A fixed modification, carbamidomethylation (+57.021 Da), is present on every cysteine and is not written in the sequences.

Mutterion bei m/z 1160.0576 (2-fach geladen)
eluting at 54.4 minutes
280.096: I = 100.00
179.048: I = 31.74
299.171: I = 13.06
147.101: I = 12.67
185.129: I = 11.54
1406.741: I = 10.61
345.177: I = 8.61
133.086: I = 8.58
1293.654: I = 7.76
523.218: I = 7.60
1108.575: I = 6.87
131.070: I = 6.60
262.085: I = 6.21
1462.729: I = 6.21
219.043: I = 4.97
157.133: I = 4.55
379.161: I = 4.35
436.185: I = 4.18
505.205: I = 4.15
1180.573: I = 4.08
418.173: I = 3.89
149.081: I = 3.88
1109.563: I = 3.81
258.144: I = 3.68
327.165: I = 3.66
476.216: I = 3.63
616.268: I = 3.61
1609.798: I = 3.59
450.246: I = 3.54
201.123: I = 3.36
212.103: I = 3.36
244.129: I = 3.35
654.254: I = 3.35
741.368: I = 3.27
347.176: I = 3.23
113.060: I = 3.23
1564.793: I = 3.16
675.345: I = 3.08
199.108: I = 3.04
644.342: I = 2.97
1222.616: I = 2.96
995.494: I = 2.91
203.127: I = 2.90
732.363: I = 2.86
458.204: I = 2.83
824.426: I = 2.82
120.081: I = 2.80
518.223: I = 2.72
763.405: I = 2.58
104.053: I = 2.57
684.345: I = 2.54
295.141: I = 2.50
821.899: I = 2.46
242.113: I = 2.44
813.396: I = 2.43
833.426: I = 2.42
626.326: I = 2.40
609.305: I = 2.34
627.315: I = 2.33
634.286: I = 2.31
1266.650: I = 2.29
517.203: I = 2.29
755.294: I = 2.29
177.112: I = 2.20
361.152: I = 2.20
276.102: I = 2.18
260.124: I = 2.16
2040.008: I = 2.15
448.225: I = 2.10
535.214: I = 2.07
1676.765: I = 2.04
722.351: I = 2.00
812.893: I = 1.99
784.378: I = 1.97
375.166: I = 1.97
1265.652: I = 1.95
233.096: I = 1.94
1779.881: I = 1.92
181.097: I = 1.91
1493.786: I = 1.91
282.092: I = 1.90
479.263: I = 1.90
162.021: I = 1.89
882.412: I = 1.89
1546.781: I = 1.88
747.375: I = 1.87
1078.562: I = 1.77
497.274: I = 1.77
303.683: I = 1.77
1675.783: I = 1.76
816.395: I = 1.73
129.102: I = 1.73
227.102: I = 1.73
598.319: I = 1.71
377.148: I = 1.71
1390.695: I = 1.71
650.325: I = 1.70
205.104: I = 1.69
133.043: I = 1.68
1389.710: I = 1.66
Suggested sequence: LANPTFGDLNHLISATMSGVTC
How sure: secure, 99%
Explained intensity: 67%
Backbone bonds with an ion: 16 of 21
Measured neutral mass: 2318.101 Da
Order not shown by the fragments: L1-A2, P4-T5, G7-D8, L9-H11
Peak annotations: M immonium = 104.053; F immonium = 120.081; C(cam) immonium = 133.043; a2 = 157.133; y1 = 179.048; internal PT-H2O = 181.097; b2 = 185.129; internal PT = 199.108; internal IS = 201.123; internal NP = 212.103; internal TM = 233.096; internal SAT-H2O = 242.113; internal SGV = 244.129; internal GVT = 258.144; internal SAT = 260.124; y2-H2O = 262.085; internal MSG = 276.102; y2 = 280.096; b3 = 299.171; internal SGVT = 345.177; y3-H2O = 361.152; internal MSGV = 375.166; internal TMSG = 377.148; y3 = 379.161; y4-H2O = 418.173; y4 = 436.185; b5-H2O = 479.263; b5 = 497.274; y5-H2O = 505.205; internal PTFGD = 518.223; y5 = 523.218; b6-H2O = 626.326; b6-NH3 = 627.315; b6 = 644.342; y6 = 654.254; b7-NH3 = 684.345; y7 = 755.294; b8 = 816.395; b16-H2O++ = 824.426; b16++ = 833.426; b11 = 1180.573; a12 = 1265.652; a12 isotope = 1266.650; b12 = 1293.654; b13-NH3 = 1389.710; b13 = 1406.741; b14 = 1493.786; b15-H2O = 1546.781; b15 = 1564.793; y16 = 1675.783; b17-NH3 = 1779.881; b20 = 2040.008

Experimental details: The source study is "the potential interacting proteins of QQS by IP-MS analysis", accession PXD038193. Source species: Arabidopsis thaliana. Experimental condition: material: anthers; time: flower stage 12-15; genotype: wild type; extract: anti-FLAG immunoprecipitation. Enzyme: trypsin. MS instrument: LTQ | fragmentation: HCD.